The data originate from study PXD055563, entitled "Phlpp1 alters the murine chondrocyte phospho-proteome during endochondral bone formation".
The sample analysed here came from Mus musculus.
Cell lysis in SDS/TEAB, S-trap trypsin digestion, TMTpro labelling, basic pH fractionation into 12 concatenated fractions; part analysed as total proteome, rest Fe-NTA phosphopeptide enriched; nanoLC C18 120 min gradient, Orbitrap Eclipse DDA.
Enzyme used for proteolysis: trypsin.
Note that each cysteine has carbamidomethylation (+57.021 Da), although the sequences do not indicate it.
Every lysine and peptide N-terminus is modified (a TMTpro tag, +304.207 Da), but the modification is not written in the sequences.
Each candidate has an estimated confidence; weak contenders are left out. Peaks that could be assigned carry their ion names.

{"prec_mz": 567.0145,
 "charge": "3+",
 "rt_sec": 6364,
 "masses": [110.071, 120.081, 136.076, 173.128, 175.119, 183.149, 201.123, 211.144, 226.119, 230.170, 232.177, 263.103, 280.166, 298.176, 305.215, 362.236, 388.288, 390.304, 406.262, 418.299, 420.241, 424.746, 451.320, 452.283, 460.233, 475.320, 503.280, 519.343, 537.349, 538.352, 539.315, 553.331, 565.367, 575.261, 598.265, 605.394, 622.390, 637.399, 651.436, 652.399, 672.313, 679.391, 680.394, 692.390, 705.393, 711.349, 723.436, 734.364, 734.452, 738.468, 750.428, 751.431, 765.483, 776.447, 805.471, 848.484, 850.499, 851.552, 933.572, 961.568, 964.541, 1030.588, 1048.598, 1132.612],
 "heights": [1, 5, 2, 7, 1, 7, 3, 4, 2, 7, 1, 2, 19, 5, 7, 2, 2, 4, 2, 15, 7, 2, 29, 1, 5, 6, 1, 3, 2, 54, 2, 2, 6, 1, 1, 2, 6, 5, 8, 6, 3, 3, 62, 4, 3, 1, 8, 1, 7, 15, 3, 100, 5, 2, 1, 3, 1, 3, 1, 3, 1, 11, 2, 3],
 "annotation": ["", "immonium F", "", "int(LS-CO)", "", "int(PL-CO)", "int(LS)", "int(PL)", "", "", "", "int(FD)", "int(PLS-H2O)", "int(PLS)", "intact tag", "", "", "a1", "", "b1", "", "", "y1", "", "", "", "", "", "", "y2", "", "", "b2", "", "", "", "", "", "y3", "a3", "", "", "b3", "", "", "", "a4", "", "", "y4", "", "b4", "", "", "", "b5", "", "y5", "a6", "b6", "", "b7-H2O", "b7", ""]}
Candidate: LFDAPLSISK
Match confidence: firm, 99%
Other possibilities: n/a
Elemental formula: C67[13C]14H133N13[15N]4O21 | Error: +0.2 ppm | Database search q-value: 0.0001 | Protein match: WASH complex subunit 1 (Washc1, Q8VDD8) | Taxon: Mus musculus | Neutral mass: 1698.022 Da